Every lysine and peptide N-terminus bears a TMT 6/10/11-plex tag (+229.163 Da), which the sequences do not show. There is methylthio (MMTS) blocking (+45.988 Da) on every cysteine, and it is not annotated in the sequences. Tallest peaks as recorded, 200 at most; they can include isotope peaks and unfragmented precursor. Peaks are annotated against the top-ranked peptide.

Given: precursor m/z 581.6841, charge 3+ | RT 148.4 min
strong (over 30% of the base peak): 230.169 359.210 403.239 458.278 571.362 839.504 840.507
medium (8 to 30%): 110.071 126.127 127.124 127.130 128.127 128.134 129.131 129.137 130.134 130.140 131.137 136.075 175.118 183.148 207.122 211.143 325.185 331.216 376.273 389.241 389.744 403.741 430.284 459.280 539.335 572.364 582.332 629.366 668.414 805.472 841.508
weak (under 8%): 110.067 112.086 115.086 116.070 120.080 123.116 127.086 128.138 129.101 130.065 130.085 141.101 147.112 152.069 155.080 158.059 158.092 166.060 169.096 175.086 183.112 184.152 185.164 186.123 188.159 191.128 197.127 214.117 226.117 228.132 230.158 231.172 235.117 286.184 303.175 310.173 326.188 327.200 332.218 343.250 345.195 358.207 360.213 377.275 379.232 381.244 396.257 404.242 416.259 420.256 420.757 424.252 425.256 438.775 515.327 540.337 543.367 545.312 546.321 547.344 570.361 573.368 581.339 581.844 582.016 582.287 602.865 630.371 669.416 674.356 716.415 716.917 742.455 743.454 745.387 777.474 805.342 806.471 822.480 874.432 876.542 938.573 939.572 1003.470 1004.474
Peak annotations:
* 175.118 = y1
* 303.175 = y2
* 416.259 = y3
* 515.327 = y4
* 629.366 = y5
* 742.455 = y6
* 839.504 = y7
* 420.256 = y7(2+)
* 938.573 = y8
* 359.210 = b1
* 458.278 = b2
* 571.362 = b3
* 668.414 = b4
* 805.472 = b5
* 403.239 = b5(2+)
* 158.092 = y1-NH3
* 822.480 = y7-NH3
* 331.216 = a1
* 430.284 = a2
* 543.367 = a3
* 777.474 = a5
* 183.148 = internal LP-CO
* 186.123 = internal NV-CO
* 197.127 = internal VP
* 207.122 = internal PH-CO
* 211.143 = internal LP
* 214.117 = internal NV
* 228.132 = internal LN
* 235.117 = internal PH
* 325.185 = internal PLN
* 327.200 = internal LNV
* 424.252 = internal VPLN
* 110.071 = H immonium
* 112.086 = R-NH3 immonium
* 230.169 = tag ion
* 126.127 = reporter ion
* 127.124 = reporter ion
* 127.130 = reporter ion
* 128.127 = reporter ion
* 128.134 = reporter ion
* 128.138 = reporter ion
* 129.131 = reporter ion
* 129.137 = reporter ion
* 130.134 = reporter ion
* 130.140 = reporter ion
* 131.137 = reporter ion
* 184.152 = internal LP-CO M+1
* 231.172 = tag ion M+1
* 326.188 = internal PLN M+1
* 332.218 = a1 M+1
* 360.213 = b1 M+1
* 403.741 = b5(2+) M+1
* 404.242 = b5(2+) M+2
* 420.757 = y7(2+) M+1
* 425.256 = internal VPLN M+1
* 459.280 = b2 M+1
* 572.364 = b3 M+1
* 573.368 = b3 M+2
* 630.371 = y5 M+1
* 669.416 = b4 M+1
* 743.454 = y6 M+1
* 806.471 = b5 M+1
* 840.507 = y7 M+1
* 841.508 = y7 M+2
* 939.572 = y8 M+1
First choice: EVLPHVPLNVIQR (very high, 99%)
Calculated monoisotopic mass: 1742.0406 Da; Mass error: -5.8 ppm; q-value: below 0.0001; Residues whose order the peaks leave open: none

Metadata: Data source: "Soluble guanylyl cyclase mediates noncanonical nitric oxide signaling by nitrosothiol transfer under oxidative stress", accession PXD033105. Organisms in this study: Mus musculus and Rattus norvegicus. Digestion: trypsin. Acquisition instrument: Q Exactive HF.